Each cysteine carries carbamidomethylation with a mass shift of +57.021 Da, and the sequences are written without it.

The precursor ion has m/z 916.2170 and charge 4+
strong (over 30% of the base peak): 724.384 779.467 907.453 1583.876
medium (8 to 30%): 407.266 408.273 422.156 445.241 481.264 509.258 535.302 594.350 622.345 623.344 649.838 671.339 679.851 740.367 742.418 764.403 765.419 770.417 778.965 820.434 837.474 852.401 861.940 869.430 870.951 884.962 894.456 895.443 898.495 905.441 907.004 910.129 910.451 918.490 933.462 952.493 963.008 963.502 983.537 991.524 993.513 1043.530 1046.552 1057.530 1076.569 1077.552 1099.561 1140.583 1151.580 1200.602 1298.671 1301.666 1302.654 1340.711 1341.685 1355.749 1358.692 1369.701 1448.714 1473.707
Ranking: {"LGQHVPTLHPTSEELTIAGMTFTTFDLGGHVQAR": "90%"}
Mods: none
Formula: C162H253N45O50S
Precursor mass error: +0.8 ppm
Matched intensity: 26%
Bonds covered: 13 of 33
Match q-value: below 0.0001
Protein match: Small COPII coat GTPase SAR1B (Sar1b, Q9CQC9)
Organism: Mus musculus
Neutral mass: 3660.839 Da
Residues the ladder does not order: L1-V5, P6-H9, P10-L15, I17-A18, M20-T21, G28-R34
Matched peaks: {"535.302": "b5", "724.384": "y7", "820.434": "b15^2", "837.474": "y8", "861.940": "b16-H2O^2", "869.430": "y16^2", "870.951": "b16^2", "918.490": "b17-H2O^2", "952.493": "y9", "963.008": "b18^2", "963.502": "b18^2 13C", "983.537": "b9", "991.524": "b19^2", "1099.561": "y10", "1200.602": "y11", "1301.666": "y12", "1448.714": "y13"}

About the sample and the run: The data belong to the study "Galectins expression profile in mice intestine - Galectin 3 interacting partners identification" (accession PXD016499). The sample material stems from Mus musculus. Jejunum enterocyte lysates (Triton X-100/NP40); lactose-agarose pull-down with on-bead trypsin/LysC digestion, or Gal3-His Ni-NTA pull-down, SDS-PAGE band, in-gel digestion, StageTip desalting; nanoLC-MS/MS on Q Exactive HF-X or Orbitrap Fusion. Experimental condition: strain: C57BL/6; material: jejunum enterocytes. The protease here was trypsin. Fragmentation by HCD.